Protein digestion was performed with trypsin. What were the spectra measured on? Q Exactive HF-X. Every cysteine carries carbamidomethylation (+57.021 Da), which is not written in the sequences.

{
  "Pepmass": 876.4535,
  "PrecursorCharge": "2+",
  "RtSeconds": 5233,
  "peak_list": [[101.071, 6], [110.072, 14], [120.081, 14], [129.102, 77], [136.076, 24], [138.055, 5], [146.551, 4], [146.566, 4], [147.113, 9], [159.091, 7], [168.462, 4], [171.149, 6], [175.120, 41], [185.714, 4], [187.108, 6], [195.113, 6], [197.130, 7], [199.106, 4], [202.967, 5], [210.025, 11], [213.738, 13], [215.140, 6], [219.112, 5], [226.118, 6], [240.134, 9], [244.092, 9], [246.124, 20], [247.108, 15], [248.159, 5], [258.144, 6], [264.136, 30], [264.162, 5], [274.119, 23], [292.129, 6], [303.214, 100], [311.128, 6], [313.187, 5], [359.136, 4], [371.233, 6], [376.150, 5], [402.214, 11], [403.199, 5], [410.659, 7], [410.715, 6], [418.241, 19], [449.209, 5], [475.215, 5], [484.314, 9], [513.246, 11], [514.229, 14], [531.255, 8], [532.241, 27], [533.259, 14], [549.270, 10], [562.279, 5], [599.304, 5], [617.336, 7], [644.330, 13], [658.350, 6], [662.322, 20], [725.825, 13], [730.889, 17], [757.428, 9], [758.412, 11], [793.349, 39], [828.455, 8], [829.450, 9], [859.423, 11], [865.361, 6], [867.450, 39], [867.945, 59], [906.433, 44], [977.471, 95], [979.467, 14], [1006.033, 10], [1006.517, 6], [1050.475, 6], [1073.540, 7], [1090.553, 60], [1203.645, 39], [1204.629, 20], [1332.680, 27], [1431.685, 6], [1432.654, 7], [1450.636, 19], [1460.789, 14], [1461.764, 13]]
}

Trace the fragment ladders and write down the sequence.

With m/z 876.4535 and charge 2+, the precursor has a neutral mass of 1750.892 Da.

From the C-terminus, the y series, with water plus one proton (19.018) as its origin:
y1 175.120: +156.102 = R
y2 303.214: +128.094 = K
y3 418.241: +115.027 = D
y? 793.349: +375.108 = an open gap
y? 906.433: +113.084 = L/I
y? 977.471: +71.038 = A
y? 1090.553: +113.082 = L/I
y? 1203.645: +113.092 = L/I
y? 1332.680: +129.035 = E
y? 1460.789: +128.109 = K
From the last y ion to the intact peptide (MH+): 291.11 = possibly Q + Y (order not shown)

From the N-terminus, the b series, with one proton (1.007) as its origin:
b2 292.129: +291.122 = possibly Q + Y (order not shown)
b4 549.270: +257.141 = possibly E + K, or R + T (order not shown)

Putting the steps together: (291.122 Da)KELLAL(375.108 Da)DKR. This is not a full sequence. Leu and Ile weigh the same, so both are written L.

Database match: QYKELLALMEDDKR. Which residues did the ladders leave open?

QY accounts for the 291.122 gap (calc. 291.122).
MED accounts for the 375.108 gap (calc. 375.110).
Whole peptide: calculated 1750.892 Da, measured 1750.892.

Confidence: high
Fragment ions:
ion	m/z
a1	101.071
Imm-Y	136.076
y1	175.120
KE-H2O internal	240.134
KE internal	258.144
a2	264.136
b2-H2O	274.119
b2	292.129
y2	303.214
b3-H2O	402.214
b3-NH3	403.199
y3	418.241
KELL internal	484.314
b4-H2O	531.255
b4-NH3	532.241
b4	549.270
y12 2+	730.889
b6-H2O	757.428
b6-NH3	758.412
y6	793.349
b7-H2O	828.455
b7-NH3	829.450
p-H2O 2+	867.450
p-NH3 2+	867.945
y7	906.433
y8	977.471
y9-NH3	1073.540
y9	1090.553
y10	1203.645
y11	1332.680
b12-H2O	1431.685
b12-NH3	1432.654
y12	1460.789